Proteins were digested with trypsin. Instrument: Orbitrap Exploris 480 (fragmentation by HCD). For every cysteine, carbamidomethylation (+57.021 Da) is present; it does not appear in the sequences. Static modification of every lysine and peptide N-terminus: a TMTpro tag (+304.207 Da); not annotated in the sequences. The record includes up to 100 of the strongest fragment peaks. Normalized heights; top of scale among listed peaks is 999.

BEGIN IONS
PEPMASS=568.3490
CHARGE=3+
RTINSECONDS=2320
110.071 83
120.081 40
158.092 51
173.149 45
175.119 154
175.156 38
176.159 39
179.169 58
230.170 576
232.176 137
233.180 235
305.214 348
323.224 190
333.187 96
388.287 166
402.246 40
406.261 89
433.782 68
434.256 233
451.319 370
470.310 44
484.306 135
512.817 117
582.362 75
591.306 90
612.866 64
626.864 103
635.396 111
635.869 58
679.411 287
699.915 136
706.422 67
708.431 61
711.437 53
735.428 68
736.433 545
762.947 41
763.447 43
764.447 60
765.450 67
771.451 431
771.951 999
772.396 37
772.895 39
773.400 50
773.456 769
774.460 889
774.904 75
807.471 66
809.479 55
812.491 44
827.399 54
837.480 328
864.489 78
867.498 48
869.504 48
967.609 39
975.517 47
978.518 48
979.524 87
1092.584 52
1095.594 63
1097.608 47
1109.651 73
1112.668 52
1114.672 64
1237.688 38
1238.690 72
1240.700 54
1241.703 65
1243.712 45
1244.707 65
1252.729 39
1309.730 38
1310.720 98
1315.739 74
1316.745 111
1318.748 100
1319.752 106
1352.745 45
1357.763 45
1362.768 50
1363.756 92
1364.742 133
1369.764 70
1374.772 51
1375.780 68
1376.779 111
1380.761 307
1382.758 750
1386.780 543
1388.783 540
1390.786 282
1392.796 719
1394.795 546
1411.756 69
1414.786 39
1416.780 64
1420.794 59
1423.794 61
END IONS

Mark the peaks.
  305.214 intact tag
  406.261 a1+
  433.782 b2++
  434.256 b1+
  451.319 y1+
  484.306 b3++
  512.817 b4++
  582.362 y2+
  626.864 b6++
  635.396 y6++
  679.411 y3+
  736.433 y4+
  837.480 y5+
  967.609 b3+
  1252.729 b6+

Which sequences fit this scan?
EKTGPMK, 99%

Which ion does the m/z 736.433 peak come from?
The peak at m/z 736.433 comes from y4+, that is, the last 4 residues (GPMK), charge 1+.